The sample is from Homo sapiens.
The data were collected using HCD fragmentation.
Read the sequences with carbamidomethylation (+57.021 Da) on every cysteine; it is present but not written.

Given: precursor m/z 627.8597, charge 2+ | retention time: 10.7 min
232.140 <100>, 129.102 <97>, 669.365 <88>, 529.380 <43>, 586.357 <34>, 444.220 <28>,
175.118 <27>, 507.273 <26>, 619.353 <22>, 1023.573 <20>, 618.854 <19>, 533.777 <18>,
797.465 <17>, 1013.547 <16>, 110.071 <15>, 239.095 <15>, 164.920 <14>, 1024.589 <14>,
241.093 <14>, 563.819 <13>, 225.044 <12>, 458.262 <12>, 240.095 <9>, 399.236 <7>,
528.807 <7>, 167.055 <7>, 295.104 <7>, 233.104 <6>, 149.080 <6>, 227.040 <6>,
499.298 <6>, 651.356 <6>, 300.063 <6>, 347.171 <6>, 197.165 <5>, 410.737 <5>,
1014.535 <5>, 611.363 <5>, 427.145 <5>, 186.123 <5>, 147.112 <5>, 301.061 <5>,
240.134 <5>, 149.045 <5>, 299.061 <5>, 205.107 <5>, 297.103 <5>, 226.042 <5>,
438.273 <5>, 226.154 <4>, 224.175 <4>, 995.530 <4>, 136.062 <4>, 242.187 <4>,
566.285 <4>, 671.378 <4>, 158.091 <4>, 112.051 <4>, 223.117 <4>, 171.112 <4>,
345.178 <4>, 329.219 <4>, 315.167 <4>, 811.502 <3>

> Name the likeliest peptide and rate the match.
1. KLSEKPKPN[Deamidated]GR, probability 99%

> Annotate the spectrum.
175.118 y1
232.140 y2
347.171 y3
444.220 y4
669.365 y6
797.465 y7
399.236 y7^2
1013.547 y9
507.273 y9^2
563.819 y10^2
242.187 b2
329.219 b3
458.262 b4
586.357 b5
811.502 b7
1023.573 b9
158.091 y1-NH3
995.530 y9-H2O
224.175 b2-H2O
618.854 p-H2O^2
619.353 p-NH3^2
226.154 int. KP
345.178 int. SEK

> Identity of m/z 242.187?
m/z 242.187: b2, the first 2 residues (KL), charge 1+.

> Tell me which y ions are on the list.
y1, y2, y3, y4, y6, y7, y9 and y10.